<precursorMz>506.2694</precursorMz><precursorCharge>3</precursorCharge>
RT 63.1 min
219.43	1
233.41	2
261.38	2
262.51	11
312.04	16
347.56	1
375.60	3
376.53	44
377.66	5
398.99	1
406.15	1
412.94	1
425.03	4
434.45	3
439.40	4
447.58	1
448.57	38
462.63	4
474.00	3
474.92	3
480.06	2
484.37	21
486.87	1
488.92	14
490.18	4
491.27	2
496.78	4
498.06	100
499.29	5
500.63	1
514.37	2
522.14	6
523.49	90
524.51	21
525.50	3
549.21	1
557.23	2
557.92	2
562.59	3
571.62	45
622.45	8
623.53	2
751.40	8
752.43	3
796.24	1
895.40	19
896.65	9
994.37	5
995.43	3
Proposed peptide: VGAHGSEEGAVFK(+229.16)
How sure: 0.55
Interpreted peaks: y1 376.53, y2 523.49, y2^2+ 262.51, y3 622.45, y3^2+ 312.04, b10 895.40, b10^2+ 448.57, b11 994.37, b11^2+ 498.06, b12^2+ 571.62, b10-18^2+ 439.40, b11-18^2+ 488.92, y1 iso1 377.66, y2 iso1 524.51, y3 iso1 623.53, b11 iso1 995.43

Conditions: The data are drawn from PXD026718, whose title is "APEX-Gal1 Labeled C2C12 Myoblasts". The sample was taken from Mus musculus. Sample conditions: strain: C2C12; material: myoblast cells; treatment: APEX-galectin-1 proximity labeling; extract: streptavidin enrichment of biotinylated proteins. Cleaved with trypsin. Acquisition: CID on Orbitrap Fusion. Fragment masses are of low resolution, good to about 0.5 m/z.